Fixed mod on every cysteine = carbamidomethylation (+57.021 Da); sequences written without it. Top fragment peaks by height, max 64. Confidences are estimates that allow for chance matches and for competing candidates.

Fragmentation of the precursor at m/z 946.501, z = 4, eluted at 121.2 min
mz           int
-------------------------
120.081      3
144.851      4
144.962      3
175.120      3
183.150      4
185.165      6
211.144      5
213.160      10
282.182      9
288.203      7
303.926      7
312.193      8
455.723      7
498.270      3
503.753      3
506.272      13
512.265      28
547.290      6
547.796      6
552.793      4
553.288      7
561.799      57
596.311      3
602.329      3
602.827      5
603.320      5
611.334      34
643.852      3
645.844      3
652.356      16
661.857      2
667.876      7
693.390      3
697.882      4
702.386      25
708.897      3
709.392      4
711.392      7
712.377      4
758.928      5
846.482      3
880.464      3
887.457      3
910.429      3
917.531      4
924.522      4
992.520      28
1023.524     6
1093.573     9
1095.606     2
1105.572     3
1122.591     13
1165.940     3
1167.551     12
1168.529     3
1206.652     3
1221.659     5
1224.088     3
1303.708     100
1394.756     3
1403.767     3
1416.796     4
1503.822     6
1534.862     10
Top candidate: RSGVAYIVAPSGSTADKVVIEACDELGIVLAHTDLR 60% / something unlisted 40%
Precursor neutral mass: 3781.975 Da
Peaks accounted for: 175.120 [y1], 288.203 [y2], 712.377 [y6], 846.482 [b8], 880.464 [b18++], 917.531 [b9], 924.522 [y8], 1165.940 [b34+++]

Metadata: Sample species: Mus musculus. Recorded for this sample: genotype: wild type; health: healthy. Enzymatic digestion was performed using trypsin. Mass spectrometer Q Exactive HF-X, fragmentation HCD.